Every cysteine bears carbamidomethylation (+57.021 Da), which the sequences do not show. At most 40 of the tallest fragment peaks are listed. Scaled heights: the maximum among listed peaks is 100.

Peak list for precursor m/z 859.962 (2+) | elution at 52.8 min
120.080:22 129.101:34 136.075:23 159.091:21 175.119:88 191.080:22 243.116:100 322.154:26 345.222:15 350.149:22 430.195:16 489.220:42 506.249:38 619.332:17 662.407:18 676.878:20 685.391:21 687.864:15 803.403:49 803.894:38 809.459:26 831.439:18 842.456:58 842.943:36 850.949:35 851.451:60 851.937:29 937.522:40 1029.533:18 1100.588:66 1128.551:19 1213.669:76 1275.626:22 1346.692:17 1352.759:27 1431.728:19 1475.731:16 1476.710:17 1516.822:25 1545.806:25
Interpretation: YWRLYQFAFVGLR [0.99]
Formula: C86H119N21O17 | Intensity explained: 59% | Measured neutral mass: 1717.909 Da | Stretches of unproven order: Y1-W2
Fragment assignments:
F immonium: 120.08
Y immonium: 136.08
W immonium: 159.09
y1: 175.12
a2: 322.15
y3: 345.22
b2: 350.15
b3-NH3: 489.22
b3: 506.25
b4: 619.33
y6: 662.41
y11-NH3^2: 676.88
y11^2: 685.39
y7: 809.46
parent-H2O^2: 850.95
parent-NH3^2: 851.45
y8: 937.52
y9: 1100.59
b8: 1128.55
y10: 1213.67
b9: 1275.63
y11-NH3: 1352.76
b11: 1431.73

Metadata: Sample details: run type: standard. Fragmentation = HCD. Source: synthetic peptides.